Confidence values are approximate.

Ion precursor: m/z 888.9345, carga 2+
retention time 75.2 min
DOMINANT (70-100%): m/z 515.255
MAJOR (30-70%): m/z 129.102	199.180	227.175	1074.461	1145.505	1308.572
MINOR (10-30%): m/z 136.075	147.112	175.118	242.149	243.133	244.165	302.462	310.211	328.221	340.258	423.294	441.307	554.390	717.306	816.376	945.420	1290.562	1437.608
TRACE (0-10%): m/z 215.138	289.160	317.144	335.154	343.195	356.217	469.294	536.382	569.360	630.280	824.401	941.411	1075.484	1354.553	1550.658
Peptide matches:
1) LLLEYAEEVSDPENR (confident)
Mods: none | Monoisotopic mass: 1775.8578 Da | Stretches of unproven order: P12-E13
Assignments:
imm Y	136.075
y1	175.118
a2	199.180
LE-CO internal	215.138
b2	227.175
LE internal	243.133
y2	289.160
b3	340.258
LLE internal	356.217
a4	441.307
b4	469.294
y4	515.255
y5	630.280
y6	717.306
y7	816.376
y8	945.420
y9	1074.461
y10	1145.505
y11-H2O	1290.562
y11	1308.572
y12	1437.608

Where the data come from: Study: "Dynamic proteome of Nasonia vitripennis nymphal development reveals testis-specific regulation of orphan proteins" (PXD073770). The sample is from Nasonia vitripennis. The proteins had been digested by trypsin. Mass spectrometer used: Q Exactive HF.